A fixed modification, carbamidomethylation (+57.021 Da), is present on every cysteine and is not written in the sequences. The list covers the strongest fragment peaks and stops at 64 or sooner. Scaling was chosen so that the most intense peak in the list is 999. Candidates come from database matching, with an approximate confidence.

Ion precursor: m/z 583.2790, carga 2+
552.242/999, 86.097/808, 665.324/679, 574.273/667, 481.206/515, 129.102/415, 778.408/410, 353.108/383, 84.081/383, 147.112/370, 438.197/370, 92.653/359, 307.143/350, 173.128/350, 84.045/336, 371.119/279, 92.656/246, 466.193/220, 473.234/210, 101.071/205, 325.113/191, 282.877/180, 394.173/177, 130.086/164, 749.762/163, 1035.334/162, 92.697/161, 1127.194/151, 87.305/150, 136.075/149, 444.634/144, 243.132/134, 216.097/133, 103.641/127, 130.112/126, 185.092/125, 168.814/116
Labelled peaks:
y1 +K: 147.112
y2 +C: 307.143
y3 +S: 394.173
y4 +S: 481.206
y5 +A: 552.242
y6 +L: 665.324
y7 +L: 778.408
y1-H2O: 129.102
y1-NH3: 130.086
b4-NH3: 371.119
a1: 101.071
a2: 216.097
precursor-H2O++: 574.273
Q-NH3 immonium: 84.045
K-NH3 immonium: 84.081
L/I immonium: 86.097
ID: QDGSLLASSCK
Conf.: 99%
Calculated mass: 1164.5445 Da
Precursor mass error: -0.9 ppm
Intensity explained: 62%
Bond coverage: 7 of 10
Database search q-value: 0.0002
Protein match: Coronin (CORO7, A0A671Y994)
Protein positions: 181-191
Organism: Sparus aurata
Measured neutral mass: 1164.543 Da

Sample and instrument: The sample analysed here came from Sparus aurata. Conditions of this sample: material: skin mucus; treatment: hypoxia. The protease here was trypsin. MS used: Q Exactive.